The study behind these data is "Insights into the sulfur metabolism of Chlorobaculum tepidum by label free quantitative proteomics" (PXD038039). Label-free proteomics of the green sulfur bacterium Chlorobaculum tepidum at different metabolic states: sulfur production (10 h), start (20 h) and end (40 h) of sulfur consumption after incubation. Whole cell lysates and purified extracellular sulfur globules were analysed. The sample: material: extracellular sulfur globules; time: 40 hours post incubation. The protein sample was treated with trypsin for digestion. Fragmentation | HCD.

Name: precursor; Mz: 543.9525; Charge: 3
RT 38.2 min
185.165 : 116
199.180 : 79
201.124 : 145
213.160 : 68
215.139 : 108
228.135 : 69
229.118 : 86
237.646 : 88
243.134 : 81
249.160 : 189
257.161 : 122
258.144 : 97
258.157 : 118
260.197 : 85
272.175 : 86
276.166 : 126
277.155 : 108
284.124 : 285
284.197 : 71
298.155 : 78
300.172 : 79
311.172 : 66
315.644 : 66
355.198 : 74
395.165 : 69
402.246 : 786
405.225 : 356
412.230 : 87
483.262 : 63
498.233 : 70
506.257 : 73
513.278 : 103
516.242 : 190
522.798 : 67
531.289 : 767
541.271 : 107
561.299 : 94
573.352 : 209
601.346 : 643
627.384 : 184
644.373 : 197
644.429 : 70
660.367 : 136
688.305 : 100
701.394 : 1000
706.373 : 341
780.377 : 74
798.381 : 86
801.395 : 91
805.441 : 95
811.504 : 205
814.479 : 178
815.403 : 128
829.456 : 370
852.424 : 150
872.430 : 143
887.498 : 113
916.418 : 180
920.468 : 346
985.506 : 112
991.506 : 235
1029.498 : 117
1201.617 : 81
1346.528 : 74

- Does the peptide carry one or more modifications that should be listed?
  Yes, specifically oxidation on M9.

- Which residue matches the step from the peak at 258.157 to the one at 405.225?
  The distance between the peaks is 147.068, which fits the residue mass of phenylalanine (F), 147.068.

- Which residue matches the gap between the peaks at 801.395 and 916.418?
  Subtraction gives 115.023, which matches the residue mass of aspartate (D) (115.027).

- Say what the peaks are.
  b4-NH3++ = 243.134, y2-H2O = 257.161, y2-NH3 = 258.144, b2 = 258.157, int(EHQ) = 395.165, b3 = 405.225, y3 = 412.230, y8-H2O++ = 506.257, y4 = 541.271, a5 = 573.352, b5 = 601.346, y5 = 688.305, y6 = 801.395, b7 = 829.456, y7-CH4SO = 852.424, y7 = 916.418, y8 = 1029.498

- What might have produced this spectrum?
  {"TRFPVIDLM[Oxidation]EHQK": "99%"}
Likely also present: IWKNDSALGLEGAVR (3+), giving b2 = 300.172, y4 = 402.246, y5 = 531.289, y6 = 644.373, y7 = 701.394, y8 = 814.479, b7 = 815.403, b9 = 985.506, y12 = 1201.617